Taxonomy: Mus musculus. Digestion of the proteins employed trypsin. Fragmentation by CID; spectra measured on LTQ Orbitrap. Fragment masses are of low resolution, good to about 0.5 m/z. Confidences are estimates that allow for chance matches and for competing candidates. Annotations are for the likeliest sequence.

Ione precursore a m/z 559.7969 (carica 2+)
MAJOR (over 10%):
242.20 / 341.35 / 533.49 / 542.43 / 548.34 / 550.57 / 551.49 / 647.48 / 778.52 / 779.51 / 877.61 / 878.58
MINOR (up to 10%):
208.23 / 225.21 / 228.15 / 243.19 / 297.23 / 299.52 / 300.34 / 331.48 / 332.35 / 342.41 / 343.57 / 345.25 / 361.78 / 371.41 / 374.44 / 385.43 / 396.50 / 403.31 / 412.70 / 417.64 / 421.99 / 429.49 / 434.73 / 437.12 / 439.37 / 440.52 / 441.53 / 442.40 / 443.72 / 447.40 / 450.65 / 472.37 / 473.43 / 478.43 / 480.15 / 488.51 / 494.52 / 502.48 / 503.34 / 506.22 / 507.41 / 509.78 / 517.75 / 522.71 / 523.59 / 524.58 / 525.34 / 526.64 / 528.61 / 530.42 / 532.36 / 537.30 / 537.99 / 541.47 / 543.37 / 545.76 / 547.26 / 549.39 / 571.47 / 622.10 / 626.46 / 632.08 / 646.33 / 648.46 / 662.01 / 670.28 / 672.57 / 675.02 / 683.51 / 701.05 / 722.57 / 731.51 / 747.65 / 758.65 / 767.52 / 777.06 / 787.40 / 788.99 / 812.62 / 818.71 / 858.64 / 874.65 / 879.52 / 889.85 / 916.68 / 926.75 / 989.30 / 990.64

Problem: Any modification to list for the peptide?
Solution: No, none.

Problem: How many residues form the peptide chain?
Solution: It has 11 residues.

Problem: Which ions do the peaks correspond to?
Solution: 332.35 = y(4) | 447.40 = y(5) +D | 548.34 = y(6) +T | 647.48 = y(7) +V | 778.52 = y(8) +M | 877.61 = y(9) +V | 503.34 = y(10)(2+) +Q | 242.20 = b(2) +LQ | 341.35 = b(3) +V | 472.37 = b(4) +M | 571.47 = b(5) +V | 787.40 = b(7) +TD | 225.21 = b(2)-17 | 550.57 = prec-18(2+) | 473.43 = b(4) 13C | 549.39 = y(6) 13C | 648.46 = y(7) 13C | 779.51 = y(8) 13C | 878.58 = y(9) 13C

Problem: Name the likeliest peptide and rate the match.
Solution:
1. LQVMVTDAGGK	99%

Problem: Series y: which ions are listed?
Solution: y4, y5, y6, y7, y8, y9 and y10.

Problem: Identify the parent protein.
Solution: Tln2 protein (Tln2, Q68FD6), residues 1675 to 1685.

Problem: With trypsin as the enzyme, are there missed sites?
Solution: No, none.